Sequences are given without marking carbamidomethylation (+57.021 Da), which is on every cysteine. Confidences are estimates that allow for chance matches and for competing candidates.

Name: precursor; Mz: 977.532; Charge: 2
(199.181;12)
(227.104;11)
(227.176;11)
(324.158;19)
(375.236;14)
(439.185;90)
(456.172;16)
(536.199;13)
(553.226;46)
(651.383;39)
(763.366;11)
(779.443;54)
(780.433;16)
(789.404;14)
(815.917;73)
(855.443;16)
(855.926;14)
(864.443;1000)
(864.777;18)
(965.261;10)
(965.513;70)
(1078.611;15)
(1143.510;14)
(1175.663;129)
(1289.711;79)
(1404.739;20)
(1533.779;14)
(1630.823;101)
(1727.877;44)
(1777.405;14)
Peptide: LLPPEDNPLWQYLLSR
Probability: 99%
Modifications: none
Formula: C92H140N22O25
Calculated mass: 1953.0360 Da
Protein's organism: Mus musculus
Precursor neutral mass: 1953.049 Da
Order not shown by the fragments: Y12-L13, L14-R16
Peak assignments: 199.181: a2+, 227.104: internal PE, 227.176: b2+, 324.158: internal PPE, 375.236: y3+, 439.185: internal PPED, 456.172: internal PEDN, 553.226: internal PPEDN, 651.383: y5+, 779.443: y6+, 815.917: y13++, 855.443: y14-H2O++, 855.926: y14-NH3++, 864.443: y14++, 965.513: y7+, 1078.611: y8+, 1175.663: y9+, 1289.711: y10+, 1404.739: y11+, 1533.779: y12+, 1630.823: y13+, 1727.877: y14+

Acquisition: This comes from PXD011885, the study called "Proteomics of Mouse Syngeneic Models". Sample organism: Mus musculus. Ten commonly used mouse syngeneic tumor models were characterised by proteomics, alongside genomics and transcriptomics, to compare them with human tumors for immuno-oncology model selection. Cells grown in vitro and tumors grown in immunocompetent strain-matched mice were split into membrane-enriched and soluble fractions. These runs are membrane fractions, one per model. Experimental condition: strain: RENCA; tumor type: renal cancer; extract: membrane-enriched fraction. Protease for the digest: trypsin. Fragmentation was carried out by HCD, with Q Exactive as the instrument.